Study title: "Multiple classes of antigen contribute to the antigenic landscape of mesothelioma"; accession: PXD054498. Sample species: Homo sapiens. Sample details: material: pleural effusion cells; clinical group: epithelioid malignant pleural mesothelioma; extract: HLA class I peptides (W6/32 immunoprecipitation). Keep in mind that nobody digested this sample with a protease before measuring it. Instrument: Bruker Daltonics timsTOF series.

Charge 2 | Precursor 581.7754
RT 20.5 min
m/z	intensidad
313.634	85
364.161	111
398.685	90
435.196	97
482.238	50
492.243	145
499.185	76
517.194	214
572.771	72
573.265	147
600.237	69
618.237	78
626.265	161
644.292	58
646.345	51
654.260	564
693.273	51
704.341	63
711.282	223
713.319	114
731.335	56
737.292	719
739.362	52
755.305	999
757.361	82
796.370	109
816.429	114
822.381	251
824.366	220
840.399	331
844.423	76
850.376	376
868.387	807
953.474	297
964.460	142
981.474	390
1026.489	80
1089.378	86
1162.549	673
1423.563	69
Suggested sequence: HSEYHTLLY
Confidence in the match: 99%
Modifications: none
Monoisotopic mass: 1161.5455 Da
Matched intensity: 70%
Backbone bonds with an ion: 5 of 8
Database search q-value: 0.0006
Protein match: Histone deacetylase 5 (HDAC5, Q9UQL6)
Protein's organism: Homo sapiens
Observed mass: 1161.536 Da
Residues whose order the peaks leave open: H1-Y4
Identified fragments:
- y5, 646.345
- b4, 517.194
- b5, 654.260
- b6, 755.305
- b7, 868.387
- b8, 981.474
- b4-18, 499.185
- b6-18, 737.292
- b7-18, 850.376
- b8-18^2, 482.238
- a5, 626.265
- a7, 840.399
- a8, 953.474
- prec-18^2, 572.771
- prec-17^2, 573.265
- prec, 1162.549